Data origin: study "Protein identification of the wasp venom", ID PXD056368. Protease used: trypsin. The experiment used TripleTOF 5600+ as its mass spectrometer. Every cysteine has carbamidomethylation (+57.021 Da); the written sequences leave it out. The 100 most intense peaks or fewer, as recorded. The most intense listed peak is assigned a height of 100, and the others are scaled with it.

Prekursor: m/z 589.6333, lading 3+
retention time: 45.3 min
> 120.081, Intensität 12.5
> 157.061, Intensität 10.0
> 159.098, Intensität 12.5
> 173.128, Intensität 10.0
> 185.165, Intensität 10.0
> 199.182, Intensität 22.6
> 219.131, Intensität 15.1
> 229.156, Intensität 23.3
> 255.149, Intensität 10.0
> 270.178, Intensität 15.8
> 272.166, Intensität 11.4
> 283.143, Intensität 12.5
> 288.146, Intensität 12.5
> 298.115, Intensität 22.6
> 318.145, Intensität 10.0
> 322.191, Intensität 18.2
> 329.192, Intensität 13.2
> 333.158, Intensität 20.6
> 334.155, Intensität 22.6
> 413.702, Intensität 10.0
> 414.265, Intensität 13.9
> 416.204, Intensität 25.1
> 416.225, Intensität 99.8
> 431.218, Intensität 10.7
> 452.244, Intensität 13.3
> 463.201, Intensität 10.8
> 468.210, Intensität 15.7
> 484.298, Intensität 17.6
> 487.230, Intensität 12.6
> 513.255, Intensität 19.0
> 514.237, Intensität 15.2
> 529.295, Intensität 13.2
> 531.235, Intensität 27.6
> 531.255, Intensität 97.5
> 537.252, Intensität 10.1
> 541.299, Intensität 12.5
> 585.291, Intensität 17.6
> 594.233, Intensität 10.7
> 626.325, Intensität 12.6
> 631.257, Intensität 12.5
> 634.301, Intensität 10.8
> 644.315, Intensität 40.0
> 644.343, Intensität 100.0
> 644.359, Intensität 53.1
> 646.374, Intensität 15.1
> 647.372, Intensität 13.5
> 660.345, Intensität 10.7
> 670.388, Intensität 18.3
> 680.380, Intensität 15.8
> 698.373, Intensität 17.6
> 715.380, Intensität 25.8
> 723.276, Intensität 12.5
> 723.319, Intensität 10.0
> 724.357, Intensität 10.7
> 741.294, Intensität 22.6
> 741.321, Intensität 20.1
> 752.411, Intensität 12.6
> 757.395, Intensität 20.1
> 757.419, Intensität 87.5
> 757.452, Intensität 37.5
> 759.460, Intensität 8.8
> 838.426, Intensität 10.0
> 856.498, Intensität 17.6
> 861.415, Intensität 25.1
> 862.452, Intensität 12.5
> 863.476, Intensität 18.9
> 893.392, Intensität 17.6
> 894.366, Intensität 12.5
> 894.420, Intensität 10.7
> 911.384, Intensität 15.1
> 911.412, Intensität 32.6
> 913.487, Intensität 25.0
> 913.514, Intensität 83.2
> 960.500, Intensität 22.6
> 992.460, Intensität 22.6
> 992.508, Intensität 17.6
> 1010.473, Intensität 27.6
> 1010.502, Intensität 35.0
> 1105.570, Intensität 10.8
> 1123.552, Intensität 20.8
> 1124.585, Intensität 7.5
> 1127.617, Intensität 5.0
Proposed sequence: FGQFCTIGVLLDSGPR, 99%
Modifications: only the fixed ones
Chemical formula: C79H123N21O23S
Theoretical neutral mass: 1765.8821 Da
Mass error: -2.3 ppm
Share of listed intensity explained: 42%
Cleavages seen: 10 of 15
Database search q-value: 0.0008
Precursor neutral mass: 1765.878 Da
Order not fixed by the main ion series: F1-Q3, F4-T6, P15-R16
Peak identities: imm(F) at 120.081, y2-NH3 at 255.149, y2 at 272.166, y3 at 329.192, b3 at 333.158, y4 at 416.225, b4-NH3 at 463.201, y5 at 531.255, y6-H2O at 626.325, y6 at 644.343, b6 at 741.294, y7 at 757.419, y8 at 856.498, b8-H2O at 893.392, b8-NH3 at 894.366, b8 at 911.412, y9 at 913.514, b9-H2O at 992.460, b9 at 1010.473, b10-H2O at 1105.570, b10 at 1123.552